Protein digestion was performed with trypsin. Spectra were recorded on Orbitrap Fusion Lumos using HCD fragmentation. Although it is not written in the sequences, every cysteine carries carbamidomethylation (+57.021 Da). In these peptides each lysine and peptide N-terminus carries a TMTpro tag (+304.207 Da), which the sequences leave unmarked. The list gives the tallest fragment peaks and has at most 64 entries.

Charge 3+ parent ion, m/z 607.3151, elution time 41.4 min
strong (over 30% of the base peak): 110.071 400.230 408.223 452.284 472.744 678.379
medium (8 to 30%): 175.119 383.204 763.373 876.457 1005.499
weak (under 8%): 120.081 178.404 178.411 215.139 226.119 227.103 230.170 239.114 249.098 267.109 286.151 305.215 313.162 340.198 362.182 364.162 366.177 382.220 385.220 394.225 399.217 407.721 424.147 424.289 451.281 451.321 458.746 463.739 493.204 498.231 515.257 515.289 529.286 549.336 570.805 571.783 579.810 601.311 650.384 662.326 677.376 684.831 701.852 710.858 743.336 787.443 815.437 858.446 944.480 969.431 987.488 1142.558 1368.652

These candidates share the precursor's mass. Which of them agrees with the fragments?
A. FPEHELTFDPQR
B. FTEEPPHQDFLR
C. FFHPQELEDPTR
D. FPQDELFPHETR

FPEHELTFDPQR, choice A.

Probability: 0.99
Fragment annotation:
- y1, 175.12
- y3, 400.23
- y4, 515.26
- y5, 662.33
- y6, 763.37
- y7, 876.46
- y8, 1005.50
- y9, 1142.56
- y9²⁺, 571.78
- y11, 1368.65
- y11²⁺, 684.83
- b1, 452.28
- b2, 549.34
- b3, 678.38
- b4, 815.44
- b4²⁺, 408.22
- b5, 944.48
- b5²⁺, 472.74
- b6²⁺, 529.29
- b7²⁺, 579.81
- b9²⁺, 710.86
- y2-NH3, 286.15
- y3-H2O, 382.22
- y3-NH3, 383.20
- y4-NH3, 498.23
- y7-H2O, 858.45
- y8-H2O, 987.49
- b4-H2O²⁺, 399.22
- b5-H2O²⁺, 463.74
- b7-H2O²⁺, 570.81
- b9-H2O²⁺, 701.85
- a1, 424.29
- a3, 650.38
- a4, 787.44
- precursor-H2O³⁺, 601.31
- int LT, 215.14
- int PQ, 226.12
- int PE, 227.10
- int EH-CO, 239.11
- int EH-H2O, 249.10
- int EH, 267.11
- int PEH, 364.16
- int PEHE, 493.20
- imm H, 110.07
- imm F, 120.08
- intact tag, 305.22